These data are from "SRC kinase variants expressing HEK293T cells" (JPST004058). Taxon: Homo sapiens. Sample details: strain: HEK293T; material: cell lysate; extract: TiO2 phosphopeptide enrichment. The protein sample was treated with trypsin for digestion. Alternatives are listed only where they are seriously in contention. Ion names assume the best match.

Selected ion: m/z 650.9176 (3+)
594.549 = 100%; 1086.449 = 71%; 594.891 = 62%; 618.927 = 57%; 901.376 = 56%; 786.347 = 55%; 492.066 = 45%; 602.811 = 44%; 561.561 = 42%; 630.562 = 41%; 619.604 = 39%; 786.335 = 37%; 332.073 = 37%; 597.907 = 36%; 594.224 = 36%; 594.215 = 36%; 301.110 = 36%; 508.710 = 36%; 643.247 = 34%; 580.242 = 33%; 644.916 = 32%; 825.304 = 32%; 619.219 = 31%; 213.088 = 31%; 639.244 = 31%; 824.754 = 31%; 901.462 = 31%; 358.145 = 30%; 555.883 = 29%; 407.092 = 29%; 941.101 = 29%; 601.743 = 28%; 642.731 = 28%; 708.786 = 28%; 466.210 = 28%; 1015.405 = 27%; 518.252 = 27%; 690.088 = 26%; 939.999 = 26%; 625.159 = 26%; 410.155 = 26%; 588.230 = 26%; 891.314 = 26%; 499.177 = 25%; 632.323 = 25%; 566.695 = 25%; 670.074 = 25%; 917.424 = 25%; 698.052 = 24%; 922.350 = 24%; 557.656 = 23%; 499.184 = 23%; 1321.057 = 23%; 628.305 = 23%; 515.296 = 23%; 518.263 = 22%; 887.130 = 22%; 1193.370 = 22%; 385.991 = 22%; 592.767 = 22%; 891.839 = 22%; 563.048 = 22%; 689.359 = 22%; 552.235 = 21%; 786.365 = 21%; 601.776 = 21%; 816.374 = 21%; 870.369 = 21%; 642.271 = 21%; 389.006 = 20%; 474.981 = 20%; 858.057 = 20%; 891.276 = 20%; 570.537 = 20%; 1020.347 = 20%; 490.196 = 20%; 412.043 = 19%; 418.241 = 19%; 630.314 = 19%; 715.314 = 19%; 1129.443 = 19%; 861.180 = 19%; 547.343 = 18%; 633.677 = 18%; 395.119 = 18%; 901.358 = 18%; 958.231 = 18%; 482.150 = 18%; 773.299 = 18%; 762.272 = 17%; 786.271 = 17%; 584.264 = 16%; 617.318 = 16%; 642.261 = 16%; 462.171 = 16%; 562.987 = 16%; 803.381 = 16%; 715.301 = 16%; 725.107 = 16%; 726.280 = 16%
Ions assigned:
mz,ion
418.24,y3
515.30,y4
630.31,y5
816.37,y7
466.21,y8++
588.23,y10++
552.24,b5
891.28,b8
1020.35,b9
824.75,b15++
708.79,y13-H3PO4++
773.30,y14-H3PO4++
922.35,b9-H3PO4
644.92,p-H2O+++
Proposed peptides:
1. AVHEDS(ph)GDEDGEDPDKR: 70%
Precursor neutral mass: 1949.731 Da